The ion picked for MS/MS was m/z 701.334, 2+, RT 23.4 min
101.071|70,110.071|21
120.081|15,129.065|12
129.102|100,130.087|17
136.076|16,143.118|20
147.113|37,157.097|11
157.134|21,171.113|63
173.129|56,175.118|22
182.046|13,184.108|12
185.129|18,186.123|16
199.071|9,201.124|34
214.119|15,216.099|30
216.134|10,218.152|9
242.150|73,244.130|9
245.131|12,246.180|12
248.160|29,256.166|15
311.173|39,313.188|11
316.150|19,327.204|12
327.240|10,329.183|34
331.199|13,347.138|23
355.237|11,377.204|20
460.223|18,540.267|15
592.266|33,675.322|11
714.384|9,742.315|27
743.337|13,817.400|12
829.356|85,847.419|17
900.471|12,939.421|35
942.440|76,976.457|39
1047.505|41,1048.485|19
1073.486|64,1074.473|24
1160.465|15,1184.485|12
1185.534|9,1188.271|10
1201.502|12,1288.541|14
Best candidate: ISQMLSSDYETK, probability 99%
Mods: none
Molecular formula: C59H96N14O23S
Calculated mass: 1400.6493 Da
Intensity explained: 48%
Bond coverage: 8 of 11
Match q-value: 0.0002
Protein match: Beta sliding clamp (dnaN, B0MGR3)
Annotated peaks: 101.071 -> imm Q, 129.102 -> y1-H2O+, 130.087 -> y1-NH3+, 136.076 -> imm Y, 147.113 -> y1+, 173.129 -> a2+, 201.124 -> b2+, 248.160 -> y2+, 311.173 -> b3-H2O+, 329.183 -> b3+, 347.138 -> SQM internal, 377.204 -> y3+, 460.223 -> b4+, 540.267 -> y4+, 592.266 -> y10-H2O++, 829.356 -> y7+, 942.440 -> y8+, 1073.486 -> y9+
Further peaks fit a co-eluting peptide: VAALAETAENADVK (2+), giving 171.113 -> b2+, 242.150 -> b3+, 246.180 -> y2+, 355.237 -> b4+, 847.419 -> y8+, 976.457 -> y9+

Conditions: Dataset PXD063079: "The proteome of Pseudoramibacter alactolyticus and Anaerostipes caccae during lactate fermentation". The study's record names Anaerostipes caccae and Pseudoramibacter alactolyticus. Recorded for this sample: material: cells; time: mid-exponential phase. Proteolysis was carried out with trypsin. Mass spectrometer: Q Exactive. Fragmentation method: HCD.